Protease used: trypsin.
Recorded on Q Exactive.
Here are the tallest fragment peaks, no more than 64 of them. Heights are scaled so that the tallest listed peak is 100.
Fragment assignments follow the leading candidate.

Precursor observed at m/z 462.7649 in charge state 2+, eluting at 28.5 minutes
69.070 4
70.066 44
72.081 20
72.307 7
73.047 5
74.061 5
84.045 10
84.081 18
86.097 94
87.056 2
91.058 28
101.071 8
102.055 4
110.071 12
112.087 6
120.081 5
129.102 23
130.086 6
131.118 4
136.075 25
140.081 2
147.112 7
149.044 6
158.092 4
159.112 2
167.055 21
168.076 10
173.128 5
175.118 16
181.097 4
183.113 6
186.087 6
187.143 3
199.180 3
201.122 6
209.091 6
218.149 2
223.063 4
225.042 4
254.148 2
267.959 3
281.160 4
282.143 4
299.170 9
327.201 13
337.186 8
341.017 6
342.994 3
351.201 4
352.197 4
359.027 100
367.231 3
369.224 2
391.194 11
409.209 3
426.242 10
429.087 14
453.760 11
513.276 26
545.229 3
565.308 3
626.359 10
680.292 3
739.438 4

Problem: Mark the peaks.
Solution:
Imm-P 70.066
Imm-Q-NH3 84.045
Imm-L/I 86.097
a1 101.071
Imm-R-NH3 112.087
a2 158.092
b2-H2O 168.076
y1 175.118
b2 186.087
b3-H2O 281.160
b3-NH3 282.143
b3 299.170
y3-NH3 352.197
y3 369.224
y4 426.242
precursor-H2O^2+ 453.760
y5 513.276
y6 626.359
y7 739.438

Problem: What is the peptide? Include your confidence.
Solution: QGLISGPPR
Confidence in the match: very strong
Runners-up: nothing close

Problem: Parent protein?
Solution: HTH merR-type domain-containing protein (NITMOv2_1241, A0A0K2G9X5), residues 35 to 43.

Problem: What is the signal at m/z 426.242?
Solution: m/z 426.242 is identified as y4, representing the last 4 residues (GPPR), charge 1+.

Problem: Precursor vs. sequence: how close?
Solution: theoretical_mz=462.7667; error=-3.9 ppm.

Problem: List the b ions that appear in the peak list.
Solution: b2 and b3.